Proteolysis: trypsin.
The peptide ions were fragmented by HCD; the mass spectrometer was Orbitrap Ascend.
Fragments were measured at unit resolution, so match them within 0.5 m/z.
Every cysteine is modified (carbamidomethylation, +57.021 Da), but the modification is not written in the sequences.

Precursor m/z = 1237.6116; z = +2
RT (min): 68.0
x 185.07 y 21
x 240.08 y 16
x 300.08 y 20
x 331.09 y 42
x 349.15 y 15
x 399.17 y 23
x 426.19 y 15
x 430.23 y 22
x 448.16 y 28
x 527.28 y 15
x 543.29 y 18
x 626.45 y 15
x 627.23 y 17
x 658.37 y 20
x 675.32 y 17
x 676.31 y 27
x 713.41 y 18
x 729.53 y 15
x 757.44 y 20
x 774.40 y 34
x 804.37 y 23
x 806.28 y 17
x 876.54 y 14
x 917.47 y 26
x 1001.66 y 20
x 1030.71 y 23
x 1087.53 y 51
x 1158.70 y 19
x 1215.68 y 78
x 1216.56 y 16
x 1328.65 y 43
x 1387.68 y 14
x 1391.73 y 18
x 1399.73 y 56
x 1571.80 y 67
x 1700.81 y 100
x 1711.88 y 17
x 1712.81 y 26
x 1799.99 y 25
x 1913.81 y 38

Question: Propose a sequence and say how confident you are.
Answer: SCTVLNVEGDALGAGLLQNYVDR(+10)
Confidence: confident
Not ruled out: none

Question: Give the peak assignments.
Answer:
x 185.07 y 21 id y1
x 240.08 y 16 id none
x 300.08 y 20 id y2
x 331.09 y 42 id b3-18
x 349.15 y 15 id b3
x 399.17 y 23 id y3
x 426.19 y 15 id none
x 430.23 y 22 id b4-18
x 448.16 y 28 id b4
x 527.28 y 15 id none
x 543.29 y 18 id b5-18
x 626.45 y 15 id none
x 627.23 y 17 id none
x 658.37 y 20 id y5-18 or b6-17
x 675.32 y 17 id b6
x 676.31 y 27 id y5
x 713.41 y 18 id none
x 729.53 y 15 id none
x 757.44 y 20 id b7-17
x 774.40 y 34 id b7
x 804.37 y 23 id y6
x 806.28 y 17 id none
x 876.54 y 14 id none
x 917.47 y 26 id y7
x 1001.66 y 20 id none
x 1030.71 y 23 id y8
x 1087.53 y 51 id y9
x 1158.70 y 19 id y10
x 1215.68 y 78 id y11
x 1216.56 y 16 id y11 13C
x 1328.65 y 43 id y12
x 1387.68 y 14 id b14
x 1391.73 y 18 id none
x 1399.73 y 56 id y13
x 1571.80 y 67 id y15
x 1700.81 y 100 id y16
x 1711.88 y 17 id none
x 1712.81 y 26 id none
x 1799.99 y 25 id y17
x 1913.81 y 38 id y18

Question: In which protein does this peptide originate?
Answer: Neutral amino acid transporter B(0) (SLC1A5, Q15758), residues 466 to 488.